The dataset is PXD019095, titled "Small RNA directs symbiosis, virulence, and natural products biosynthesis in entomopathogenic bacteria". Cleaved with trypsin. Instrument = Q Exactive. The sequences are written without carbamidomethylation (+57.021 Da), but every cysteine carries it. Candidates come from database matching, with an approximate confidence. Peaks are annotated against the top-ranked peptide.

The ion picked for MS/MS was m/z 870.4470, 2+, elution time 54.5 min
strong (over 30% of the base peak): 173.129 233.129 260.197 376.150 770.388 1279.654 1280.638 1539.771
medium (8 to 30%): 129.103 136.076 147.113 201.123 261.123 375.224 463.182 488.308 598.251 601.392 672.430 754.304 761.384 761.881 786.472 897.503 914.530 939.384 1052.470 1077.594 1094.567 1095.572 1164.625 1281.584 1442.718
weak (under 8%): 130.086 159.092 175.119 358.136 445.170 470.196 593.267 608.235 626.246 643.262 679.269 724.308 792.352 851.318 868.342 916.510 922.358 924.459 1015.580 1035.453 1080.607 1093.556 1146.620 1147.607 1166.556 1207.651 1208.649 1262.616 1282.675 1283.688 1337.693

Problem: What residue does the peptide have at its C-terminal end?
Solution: It is lysine (K).

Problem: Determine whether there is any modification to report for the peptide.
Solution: None to report.

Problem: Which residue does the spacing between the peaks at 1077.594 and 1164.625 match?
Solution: The gap equals 87.031 and corresponds to serine (S), which has a residue mass of 87.032.

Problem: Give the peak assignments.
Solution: y1-H2O (129.10); y1-NH3 (130.09); imm Y (136.08); y1 (147.11); a2 (173.13); b2 (201.12); PY-CO internal (233.13); y2 (260.20); PY internal (261.12); y3 (375.22); PYD internal (376.15); PYDS internal (463.18); y4 (488.31); y5 (601.39); PYDSY internal (626.25); y6 (672.43); PYDSYQ internal (754.30); y13-H2O(2+) (761.38); y13-NH3(2+) (761.88); y13(2+) (770.39); y7 (786.47); y8-NH3 (897.50); y8 (914.53); y9 (1077.59); y10-H2O (1146.62); y10-NH3 (1147.61); y10 (1164.63); y11-NH3 (1262.62); y11 (1279.65); y11+i (1280.64); y12 (1442.72); y13 (1539.77)

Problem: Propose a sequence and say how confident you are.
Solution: TVPYDSYQNAILDLK
Assignment confidence: secure
Runners-up: none in contention

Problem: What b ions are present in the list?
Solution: b2.

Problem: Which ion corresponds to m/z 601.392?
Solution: Peak m/z 601.392 -> y5: the last 5 residues (ILDLK), charge 1+.

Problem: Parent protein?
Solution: Arginine ABC transporter substrate-binding protein (GPY51_00465, A0A6L9JF75), residues 152 to 166.

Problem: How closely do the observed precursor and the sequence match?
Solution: Calculation gives m/z 870.4462, hence an error of +1.0 ppm.